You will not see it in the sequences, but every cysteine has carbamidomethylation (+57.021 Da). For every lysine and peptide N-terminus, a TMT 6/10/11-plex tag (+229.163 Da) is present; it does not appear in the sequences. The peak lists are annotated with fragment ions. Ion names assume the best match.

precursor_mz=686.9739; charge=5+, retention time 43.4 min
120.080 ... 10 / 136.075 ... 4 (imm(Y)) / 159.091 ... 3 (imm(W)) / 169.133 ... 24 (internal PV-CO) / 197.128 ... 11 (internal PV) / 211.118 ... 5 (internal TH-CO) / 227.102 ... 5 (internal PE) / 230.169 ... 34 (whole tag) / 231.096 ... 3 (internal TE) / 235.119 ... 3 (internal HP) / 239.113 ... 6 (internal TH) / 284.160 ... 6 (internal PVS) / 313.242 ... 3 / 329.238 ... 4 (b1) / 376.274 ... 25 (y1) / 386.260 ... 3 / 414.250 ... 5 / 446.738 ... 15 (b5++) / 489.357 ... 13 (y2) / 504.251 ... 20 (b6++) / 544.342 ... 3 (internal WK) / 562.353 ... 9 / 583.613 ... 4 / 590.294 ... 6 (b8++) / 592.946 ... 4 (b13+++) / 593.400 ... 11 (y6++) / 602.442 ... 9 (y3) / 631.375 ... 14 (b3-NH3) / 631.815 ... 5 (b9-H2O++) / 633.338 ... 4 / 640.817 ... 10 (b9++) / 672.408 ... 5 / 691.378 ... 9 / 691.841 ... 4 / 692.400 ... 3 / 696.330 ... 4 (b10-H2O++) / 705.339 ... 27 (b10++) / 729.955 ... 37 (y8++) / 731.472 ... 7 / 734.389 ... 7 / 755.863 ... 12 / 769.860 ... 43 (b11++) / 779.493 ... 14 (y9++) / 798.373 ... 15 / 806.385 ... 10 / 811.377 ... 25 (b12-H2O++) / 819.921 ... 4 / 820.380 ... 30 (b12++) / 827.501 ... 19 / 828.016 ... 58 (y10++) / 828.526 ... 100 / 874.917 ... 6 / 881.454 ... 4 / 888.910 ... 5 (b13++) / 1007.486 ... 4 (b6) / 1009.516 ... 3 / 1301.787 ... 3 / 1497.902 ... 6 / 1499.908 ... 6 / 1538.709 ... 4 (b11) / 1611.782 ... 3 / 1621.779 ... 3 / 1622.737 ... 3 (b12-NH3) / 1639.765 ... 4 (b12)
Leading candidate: VYREDDTATEETHPVSWKPEIIK (prob. 0.99)
PTMs: only the fixed ones | Chemical formula: C146[13C]12H247N34[15N]3O47 | Monoisotopic mass: 3429.8389 Da | Mass error: -1.7 ppm | Intensity explained: 65% | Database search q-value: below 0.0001 | Protein match: Pleiotropic regulator 1 (PLRG1, O43660) | Neutral mass: 3429.833 Da | Order not shown by the fragments: Y2-D5, T7-A8, S16-W17, K18-E20

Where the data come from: This one is from Homo sapiens. Conditions of this sample: strain: SaOS-2; material: osteosarcoma cells; tmt mix: MST4 overexpression and empty vector control, three replicates each. The proteins had been digested by trypsin. The fragmentation method was HCD, and the measurements were made on Orbitrap Fusion.